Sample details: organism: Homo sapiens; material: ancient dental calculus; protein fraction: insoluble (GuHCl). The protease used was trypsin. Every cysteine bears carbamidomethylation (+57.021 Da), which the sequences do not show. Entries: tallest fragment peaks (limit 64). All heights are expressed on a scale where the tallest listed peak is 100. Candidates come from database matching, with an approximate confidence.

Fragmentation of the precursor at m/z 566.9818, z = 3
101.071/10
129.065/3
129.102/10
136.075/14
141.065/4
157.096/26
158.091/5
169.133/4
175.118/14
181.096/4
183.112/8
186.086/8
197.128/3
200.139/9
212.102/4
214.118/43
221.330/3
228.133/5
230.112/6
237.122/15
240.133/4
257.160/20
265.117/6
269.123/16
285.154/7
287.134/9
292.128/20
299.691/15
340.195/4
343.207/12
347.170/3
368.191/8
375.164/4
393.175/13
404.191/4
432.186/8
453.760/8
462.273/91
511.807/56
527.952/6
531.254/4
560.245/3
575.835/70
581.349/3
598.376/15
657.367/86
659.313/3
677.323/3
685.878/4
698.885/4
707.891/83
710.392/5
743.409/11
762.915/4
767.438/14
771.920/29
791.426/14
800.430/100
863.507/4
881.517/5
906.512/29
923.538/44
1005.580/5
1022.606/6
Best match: VGGATYQVPVEVR(+14.02)PGR (prob. 35%)
Matched peaks:
  175.118 y1
  598.376 y5
  299.691 y5^2
  923.538 y8
  462.273 y8^2
  1022.606 y9
  511.807 y9^2
  575.835 y10^2
  657.367 y11^2
  707.891 y12^2
  743.409 y13^2
  771.920 y14^2
  800.430 y15^2
  157.096 b2
  214.118 b3
  285.154 b4
  677.323 b7
  685.878 b13^2
  762.915 b15^2
  158.091 y1-NH3
  581.349 y5-NH3
  710.392 y6-NH3
  906.512 y8-NH3
  453.760 y8-NH3^2
  1005.580 y9-NH3
  698.885 y12-H2O^2
  791.426 y15-H2O^2
  368.191 b5-H2O
  531.254 b6-H2O
  659.313 b7-H2O
  129.102 a2
  257.160 a4
  129.065 internal GA
  169.133 internal VP-CO
  186.086 internal GGA
  197.128 internal VP
  200.139 internal QV-CO
  212.102 internal GAT-H2O
  228.133 internal QV
  230.112 internal GAT
  237.122 internal TY-CO
  265.117 internal TY
  287.134 internal GGAT
  292.128 internal YQ
  375.164 internal TYQ-H2O
  393.175 internal TYQ
  101.071 imm(Q)
  136.075 imm(Y)